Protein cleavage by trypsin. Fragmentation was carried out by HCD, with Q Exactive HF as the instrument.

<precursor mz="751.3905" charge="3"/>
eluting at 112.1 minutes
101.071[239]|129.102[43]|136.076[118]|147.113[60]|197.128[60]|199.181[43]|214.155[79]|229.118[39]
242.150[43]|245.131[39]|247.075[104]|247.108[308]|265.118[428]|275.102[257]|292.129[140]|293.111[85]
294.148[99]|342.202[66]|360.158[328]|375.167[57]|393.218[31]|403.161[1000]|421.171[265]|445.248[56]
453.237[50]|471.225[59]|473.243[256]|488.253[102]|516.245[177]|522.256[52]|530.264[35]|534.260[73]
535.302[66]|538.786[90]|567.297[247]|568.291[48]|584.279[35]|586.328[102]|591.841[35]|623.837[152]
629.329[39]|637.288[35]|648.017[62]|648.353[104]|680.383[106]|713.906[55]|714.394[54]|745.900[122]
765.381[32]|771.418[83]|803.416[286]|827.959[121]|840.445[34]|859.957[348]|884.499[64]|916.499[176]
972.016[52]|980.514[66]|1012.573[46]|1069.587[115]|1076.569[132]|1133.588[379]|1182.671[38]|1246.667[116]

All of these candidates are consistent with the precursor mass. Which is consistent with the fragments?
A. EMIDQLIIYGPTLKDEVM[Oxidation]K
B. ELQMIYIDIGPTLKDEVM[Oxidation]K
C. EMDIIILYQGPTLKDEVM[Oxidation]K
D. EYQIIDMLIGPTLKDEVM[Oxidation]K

Result: D, EYQIIDMLIGPTLKDEVM[Oxidation]K.

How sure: almost certain
Peak identities:
101.07: Q immonium
129.10: y1-H2O
136.08: Y immonium
147.11: y1
214.16: int(QI-CO)
229.12: int(ID)
242.15: int(QI)
245.13: int(ML)
247.08: int(DM)
265.12: a2
275.10: b2-H2O
292.13: int(YQ)
293.11: b2
294.15: y2
342.20: int(IID)
360.16: int(IDM)
393.22: y3
403.16: b3-H2O
421.17: b3
473.24: int(IIDM)
516.25: b4-H2O
522.26: y4
534.26: b4
538.79: y9 2+
567.30: y10 2+
591.84: y11-CH4SO 2+
623.84: y11 2+
629.33: b5-H2O
637.29: y5
680.38: y12 2+
713.91: y13-CH4SO 2+
745.90: y13 2+
765.38: y6
771.42: y14-CH4SO 2+
803.42: y14 2+
827.96: y15-CH4SO 2+
859.96: y15 2+
884.50: y16-CH4SO 2+
916.50: y16 2+
972.02: y17-NH3 2+
1012.57: y9-CH4SO
1069.59: y10-CH4SO
1076.57: y9
1133.59: y10
1182.67: y11-CH4SO
1246.67: y11